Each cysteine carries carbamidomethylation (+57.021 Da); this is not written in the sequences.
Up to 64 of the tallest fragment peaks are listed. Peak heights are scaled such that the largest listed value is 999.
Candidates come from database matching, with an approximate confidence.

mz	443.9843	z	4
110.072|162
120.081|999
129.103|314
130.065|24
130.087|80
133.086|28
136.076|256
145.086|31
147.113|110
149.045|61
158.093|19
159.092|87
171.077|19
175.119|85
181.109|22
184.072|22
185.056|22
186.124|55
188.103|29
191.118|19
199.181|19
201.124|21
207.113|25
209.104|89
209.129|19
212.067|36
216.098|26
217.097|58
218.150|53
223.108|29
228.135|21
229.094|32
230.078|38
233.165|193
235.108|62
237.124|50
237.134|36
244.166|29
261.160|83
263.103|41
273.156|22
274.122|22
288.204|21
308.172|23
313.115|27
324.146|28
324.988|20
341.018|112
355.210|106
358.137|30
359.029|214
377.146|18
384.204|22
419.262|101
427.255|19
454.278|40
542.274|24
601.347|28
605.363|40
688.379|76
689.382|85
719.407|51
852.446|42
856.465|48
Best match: IFINNEWHNSVSGKK, probability 90%
Modifications: none; Theoretical neutral mass: 1771.9006 Da; Precursor error: +4.2 ppm; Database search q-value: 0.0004; From protein: Aldehyde dehydrogenase 1A1 (Aldh1a1, P24549); Species: Mus musculus; Neutral mass: 1771.908 Da
Identified fragments:
110.07 → immonium H
120.08 → immonium F
129.10 → y1-H2O
130.09 → y1-NH3
147.11 → y1
159.09 → immonium W
186.12 → internal GK
228.14 → internal IN
229.09 → internal NN
233.17 → a2
261.16 → b2
273.16 → internal SGK
324.15 → internal WH
358.14 → internal NNE
419.26 → y4
605.36 → y6
719.41 → y7
856.47 → y8
Likely also present: FDNTYSFVHAK [z=3] - y2 218.15, b2 263.10, y3 355.21, b3 377.15, y4 454.28, y5 601.35, y6 688.38

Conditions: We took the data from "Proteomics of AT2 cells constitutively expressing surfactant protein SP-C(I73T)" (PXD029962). Species: Mus musculus. Sample details: strain: C57BL/6J; material: isolated lung alveolar type 2 cells; genotype: wild type (WT/CreERT). Proteolysis: trypsin. Spectra were acquired by HCD fragmentation; the instrument was Q Exactive HF.